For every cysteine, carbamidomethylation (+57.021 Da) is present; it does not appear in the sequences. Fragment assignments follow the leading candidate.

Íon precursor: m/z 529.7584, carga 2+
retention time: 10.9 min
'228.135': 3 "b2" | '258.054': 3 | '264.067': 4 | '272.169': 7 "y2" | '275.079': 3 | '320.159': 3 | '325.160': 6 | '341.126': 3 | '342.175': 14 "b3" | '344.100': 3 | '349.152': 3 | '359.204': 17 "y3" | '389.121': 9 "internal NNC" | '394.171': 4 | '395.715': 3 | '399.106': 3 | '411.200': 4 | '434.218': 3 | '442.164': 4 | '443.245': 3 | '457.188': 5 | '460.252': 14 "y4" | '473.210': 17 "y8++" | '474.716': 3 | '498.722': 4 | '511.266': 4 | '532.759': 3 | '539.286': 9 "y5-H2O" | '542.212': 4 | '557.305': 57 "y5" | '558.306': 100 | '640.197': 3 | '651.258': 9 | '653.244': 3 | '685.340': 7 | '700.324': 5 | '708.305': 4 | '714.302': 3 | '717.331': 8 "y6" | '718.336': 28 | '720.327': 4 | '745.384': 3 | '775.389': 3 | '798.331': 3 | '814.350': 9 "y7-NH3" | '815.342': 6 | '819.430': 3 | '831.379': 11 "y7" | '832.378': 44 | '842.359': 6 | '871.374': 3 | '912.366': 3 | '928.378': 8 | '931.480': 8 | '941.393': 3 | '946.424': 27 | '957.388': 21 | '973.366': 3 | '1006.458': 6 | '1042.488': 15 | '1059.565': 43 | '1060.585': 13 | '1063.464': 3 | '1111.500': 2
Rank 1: LNNCPTSPR
ID confidence: very strong, 99%
PTMs: only the fixed ones
Molecular formula: C42H71N15O15S
Monoisotopic mass: 1057.4975 Da
Cleavages seen: 7 of 8
Protein: Large ribosomal subunit protein uL22 (rplV, A5FMZ5)
Measured neutral mass: 1057.502 Da
Order taken from the database: P8-R9

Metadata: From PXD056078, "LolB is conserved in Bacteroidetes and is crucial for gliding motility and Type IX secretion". The sample originates from Flavobacterium johnsoniae. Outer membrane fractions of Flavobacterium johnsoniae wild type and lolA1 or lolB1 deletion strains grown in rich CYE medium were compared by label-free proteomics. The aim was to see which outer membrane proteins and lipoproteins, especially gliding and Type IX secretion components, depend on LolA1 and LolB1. Protease used: trypsin. What were the spectra measured on? timsTOF Pro.